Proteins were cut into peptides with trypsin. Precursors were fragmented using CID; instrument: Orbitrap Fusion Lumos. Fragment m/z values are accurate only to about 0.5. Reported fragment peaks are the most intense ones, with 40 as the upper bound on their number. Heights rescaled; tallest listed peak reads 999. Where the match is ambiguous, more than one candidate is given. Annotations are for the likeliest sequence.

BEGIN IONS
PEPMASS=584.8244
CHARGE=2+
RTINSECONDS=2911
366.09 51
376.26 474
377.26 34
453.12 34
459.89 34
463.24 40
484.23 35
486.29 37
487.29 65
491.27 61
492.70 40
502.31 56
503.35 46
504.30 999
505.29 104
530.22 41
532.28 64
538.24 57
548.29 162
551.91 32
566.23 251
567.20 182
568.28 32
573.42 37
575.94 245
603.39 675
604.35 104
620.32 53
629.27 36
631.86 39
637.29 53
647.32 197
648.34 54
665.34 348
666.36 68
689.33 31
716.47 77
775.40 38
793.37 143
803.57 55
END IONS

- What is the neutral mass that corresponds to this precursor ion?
  The calculation (m/z − 1.00728) × 2 returns 1167.634 Da.

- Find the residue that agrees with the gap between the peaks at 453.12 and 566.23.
  Subtraction gives 113.11, which matches the residue mass of leucine or isoleucine (L/I) (113.08).

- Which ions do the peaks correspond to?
  376.26 (y1), 504.30 (y2), 603.39 (y3), 716.47 (y4), 803.57 (y5), 366.09 (b3), 453.12 (b4), 566.23 (b5), 665.34 (b6), 793.37 (b7), 486.29 (y2-18), 487.29 (y2-17), 548.29 (b5-18), 647.32 (b6-18), 775.40 (b7-18), 538.24 (a5), 637.29 (a6), 575.94 (prec-18(2+)), 377.26 (y1+i), 505.29 (y2+i), 604.35 (y3+i), 648.34 (b6-18+i), 666.36 (b6+i)

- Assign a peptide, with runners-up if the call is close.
  * YSDSLVQK[TMT6plex] (confidence 0.99)

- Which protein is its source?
  DNA mismatch repair protein Msh6 (MSH6, P52701), residues 469 to 476.